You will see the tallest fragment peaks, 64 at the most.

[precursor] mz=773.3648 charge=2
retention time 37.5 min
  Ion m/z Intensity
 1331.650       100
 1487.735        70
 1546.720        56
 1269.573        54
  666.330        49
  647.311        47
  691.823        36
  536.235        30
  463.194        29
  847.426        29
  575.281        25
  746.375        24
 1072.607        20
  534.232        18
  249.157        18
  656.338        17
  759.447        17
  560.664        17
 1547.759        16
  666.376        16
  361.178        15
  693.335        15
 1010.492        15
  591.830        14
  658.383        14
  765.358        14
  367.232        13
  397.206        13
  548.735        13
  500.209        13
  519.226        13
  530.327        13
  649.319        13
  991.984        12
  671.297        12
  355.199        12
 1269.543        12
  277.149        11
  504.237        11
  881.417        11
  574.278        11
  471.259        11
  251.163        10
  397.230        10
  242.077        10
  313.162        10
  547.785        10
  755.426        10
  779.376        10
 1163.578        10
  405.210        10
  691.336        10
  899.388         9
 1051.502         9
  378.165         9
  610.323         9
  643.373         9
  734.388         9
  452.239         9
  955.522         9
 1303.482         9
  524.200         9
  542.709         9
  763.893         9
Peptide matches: {"YLGSDYTVLASYGH": 0.99}
Modifications: none; Chemical formula: C71H100N16O23; Error: +0.2 ppm; Bonds covered: 8 of 13; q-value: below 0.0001; Source protein: DNA topoisomerase 1 (topA, A0A0H3CA12); Organism: Caulobacter vibrioides; Specificity: one end was not made by the enzyme; Residues the ladder does not order: G3-D5, S11-H14
Fragment ions:
249.157: a2
277.149: b2
463.194: y4
534.232: y5
536.235: b5
647.311: y6
691.823: y13++
746.375: y7
847.426: y8
881.417: b8-H2O
1010.492: y9
1269.573: y12

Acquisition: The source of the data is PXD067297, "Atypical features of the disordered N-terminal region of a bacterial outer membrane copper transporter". Taxon: Caulobacter vibrioides NA1000. Sample details: strain: NA1000; medium: PYE. The peptides result from digestion with trypsin. MS/MS acquired on timsTOF Pro.